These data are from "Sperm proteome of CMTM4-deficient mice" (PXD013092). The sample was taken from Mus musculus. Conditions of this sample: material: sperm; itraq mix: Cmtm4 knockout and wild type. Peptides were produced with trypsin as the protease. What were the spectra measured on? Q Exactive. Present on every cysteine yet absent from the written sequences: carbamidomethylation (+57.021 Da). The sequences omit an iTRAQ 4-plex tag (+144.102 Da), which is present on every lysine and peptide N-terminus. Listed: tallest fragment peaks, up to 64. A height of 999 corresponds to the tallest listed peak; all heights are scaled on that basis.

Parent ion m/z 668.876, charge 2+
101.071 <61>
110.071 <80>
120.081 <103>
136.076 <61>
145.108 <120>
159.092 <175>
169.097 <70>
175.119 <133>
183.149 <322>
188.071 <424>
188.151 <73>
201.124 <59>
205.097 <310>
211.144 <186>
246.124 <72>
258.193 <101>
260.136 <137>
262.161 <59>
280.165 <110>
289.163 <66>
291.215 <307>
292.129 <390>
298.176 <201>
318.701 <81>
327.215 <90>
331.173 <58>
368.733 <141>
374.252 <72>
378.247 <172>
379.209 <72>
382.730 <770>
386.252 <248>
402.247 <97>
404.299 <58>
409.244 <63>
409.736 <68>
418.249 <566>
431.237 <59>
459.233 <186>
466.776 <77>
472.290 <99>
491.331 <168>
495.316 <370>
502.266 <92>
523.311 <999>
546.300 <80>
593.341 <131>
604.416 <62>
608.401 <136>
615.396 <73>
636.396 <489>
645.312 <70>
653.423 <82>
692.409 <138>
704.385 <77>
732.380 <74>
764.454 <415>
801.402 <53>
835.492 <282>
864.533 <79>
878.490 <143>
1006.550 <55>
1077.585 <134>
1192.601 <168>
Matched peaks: y1 +W at 205.097; y2 +S at 292.129; y4 +PL at 502.266; b1 +L at 258.193; b2 +Q at 386.252; b3 +H at 523.311; b4 +I at 636.396; b5 +Q at 764.454; b5^2+ at 382.730; b6 +A at 835.492; b6^2+ at 418.249; b7^2+ +P at 466.776; b6-18^2+ at 409.244; b6-17^2+ at 409.736; a3 at 495.316; a4 at 608.401; internal AP at 169.097; internal PL-28 at 183.149; internal LS at 201.124; internal PL at 211.144; internal PLS-18 at 280.165; internal PLS at 298.176; internal QHI at 379.209; immonium Q at 101.071; immonium H at 110.071; immonium W at 159.092; tag ion at 145.108
Candidates:
* LQHIQAPLSW | 99%
Modifications: only the fixed ones | Elemental formula: C60[13C]3H97N16[15N]O15 | Calculated monoisotopic mass: 1335.7421 Da | Matched intensity: 62% | Cleavages seen: 9 of 9 | Protein: Methyltransferase like 7A1 (Tmt1a, Q8C6B0) | Protein positions: 222-231 | Organism: Mus musculus | Measured neutral mass: 1335.737 Da | Order not fixed by the main ion series: none